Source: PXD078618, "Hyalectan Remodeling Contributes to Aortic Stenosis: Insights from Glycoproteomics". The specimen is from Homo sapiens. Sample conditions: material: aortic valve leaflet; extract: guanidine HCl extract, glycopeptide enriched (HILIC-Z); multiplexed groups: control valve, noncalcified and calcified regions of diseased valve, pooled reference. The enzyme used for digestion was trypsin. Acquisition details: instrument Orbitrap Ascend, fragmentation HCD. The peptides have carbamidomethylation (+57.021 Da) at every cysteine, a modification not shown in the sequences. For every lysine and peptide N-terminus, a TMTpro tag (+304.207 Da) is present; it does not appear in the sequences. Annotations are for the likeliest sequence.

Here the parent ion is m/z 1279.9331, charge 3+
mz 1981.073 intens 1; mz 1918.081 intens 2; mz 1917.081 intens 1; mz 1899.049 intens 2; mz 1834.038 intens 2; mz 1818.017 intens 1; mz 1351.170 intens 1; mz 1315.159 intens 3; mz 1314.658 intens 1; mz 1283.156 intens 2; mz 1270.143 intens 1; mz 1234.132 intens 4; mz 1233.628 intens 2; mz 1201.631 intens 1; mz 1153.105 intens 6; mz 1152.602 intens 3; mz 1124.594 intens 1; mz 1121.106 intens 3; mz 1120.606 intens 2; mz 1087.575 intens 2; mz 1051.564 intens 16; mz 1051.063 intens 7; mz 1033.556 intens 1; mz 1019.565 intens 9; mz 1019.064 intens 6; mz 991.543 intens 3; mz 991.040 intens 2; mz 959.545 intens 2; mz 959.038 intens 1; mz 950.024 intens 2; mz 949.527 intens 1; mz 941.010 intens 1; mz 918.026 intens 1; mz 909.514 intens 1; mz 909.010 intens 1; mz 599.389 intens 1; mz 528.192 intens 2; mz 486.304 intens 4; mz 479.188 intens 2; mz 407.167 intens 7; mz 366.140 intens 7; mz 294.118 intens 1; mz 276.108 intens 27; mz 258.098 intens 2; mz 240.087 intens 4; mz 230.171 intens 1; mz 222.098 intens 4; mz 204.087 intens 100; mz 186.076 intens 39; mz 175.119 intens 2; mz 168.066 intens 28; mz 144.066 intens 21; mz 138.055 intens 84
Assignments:
175.119  y1
486.304  y4
599.389  y5
1152.602  b8
1124.594  a8
138.055  oxonium HexNAc fragment
144.066  oxonium HexNAc fragment
168.066  oxonium HexNAc-2H2O
186.076  oxonium HexNAc-H2O
204.087  oxonium HexNAc
366.140  oxonium HexHexNAc
528.192  oxonium Hex2HexNAc
949.527  Y0²⁺
1051.063  Y1²⁺
1233.628  Y3²⁺
1314.658  Y4²⁺
950.024  Y0²⁺ iso1
1051.564  Y1²⁺ iso1
1234.132  Y3²⁺ iso1
1315.159  Y4²⁺ iso1
Likeliest peptide: M(+15.99)IENGSLSFLPTLR plus an N-glycan near 1940 Da; its composition is open, good, 90%
Measured neutral mass: 3836.777 Da